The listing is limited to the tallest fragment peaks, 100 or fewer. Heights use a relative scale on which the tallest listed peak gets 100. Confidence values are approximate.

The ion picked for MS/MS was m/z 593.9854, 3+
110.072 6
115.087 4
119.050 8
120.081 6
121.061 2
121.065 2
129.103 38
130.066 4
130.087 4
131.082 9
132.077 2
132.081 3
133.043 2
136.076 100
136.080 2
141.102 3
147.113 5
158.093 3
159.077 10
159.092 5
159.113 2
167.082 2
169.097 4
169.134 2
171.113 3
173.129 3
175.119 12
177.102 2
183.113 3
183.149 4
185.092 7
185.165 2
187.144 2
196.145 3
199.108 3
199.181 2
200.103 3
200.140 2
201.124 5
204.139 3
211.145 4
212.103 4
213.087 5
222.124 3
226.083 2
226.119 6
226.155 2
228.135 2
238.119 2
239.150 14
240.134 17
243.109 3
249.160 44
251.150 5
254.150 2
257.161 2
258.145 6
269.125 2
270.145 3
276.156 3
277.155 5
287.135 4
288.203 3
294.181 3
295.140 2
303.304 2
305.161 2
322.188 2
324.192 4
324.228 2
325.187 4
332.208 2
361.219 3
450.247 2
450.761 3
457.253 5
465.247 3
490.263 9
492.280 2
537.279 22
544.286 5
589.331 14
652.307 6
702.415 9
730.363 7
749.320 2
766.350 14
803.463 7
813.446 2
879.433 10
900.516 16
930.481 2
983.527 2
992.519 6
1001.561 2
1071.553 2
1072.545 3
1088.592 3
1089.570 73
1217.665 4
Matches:
1. YLSAQKPLLNDSQFR (0.99)
Elemental formula: C80H126N22O24
Calculated mass: 1778.9315 Da
Mass error: +1.6 ppm
Intensity explained: 55%
Bond coverage: 11 of 14
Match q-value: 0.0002
Protein: Carnitine O-palmitoyltransferase 2, mitochondrial (Cpt2, P52825)
Position in protein: 64-78
Protein's organism: Mus musculus
Measured neutral mass: 1778.934 Da
Order not shown by the fragments: Y1-L2, S3-Q5
Peak annotations: 120.081 is F immonium | 131.082 is internal SA-CO | 136.076 is Y immonium | 158.093 is y1-NH3 | 159.077 is internal SA | 173.129 is internal LS-CO | 175.119 is y1 | 183.113 is internal LS-H2O | 183.149 is internal PL-CO | 200.103 is internal AQ | 200.140 is internal LN-CO | 201.124 is internal LS | 211.145 is internal PL | 226.155 is internal KP | 228.135 is internal LN | 249.160 is a2 | 257.161 is internal QK | 269.125 is internal SAQ-H2O | 277.155 is b2 | 287.135 is internal SAQ | 305.161 is y2-NH3 | 322.188 is y2 | 324.228 is internal PLL | 450.247 is y3 | 537.279 is y4 | 652.307 is y5 | 749.320 is y6-NH3 | 766.350 is y6 | 879.433 is y7 | 992.519 is y8 | 1071.553 is y9-H2O | 1072.545 is y9-NH3 | 1089.570 is y9 | 1217.665 is y10
Probable second peptide in the scan: NQYDNDVTVWSPQGR [z=3] - 243.109 is b2 | 457.253 is y4 | 544.286 is y5 | 730.363 is y6 | 930.481 is y8

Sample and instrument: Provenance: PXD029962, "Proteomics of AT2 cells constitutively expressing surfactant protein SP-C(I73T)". The sample under study is from Mus musculus. The sample: strain: C57BL/6J; material: isolated lung alveolar type 2 cells; genotype: Sftpc I73T knock-in (I73T/CreERT). The protein sample was treated with trypsin for digestion. Setup: Q Exactive HF, HCD.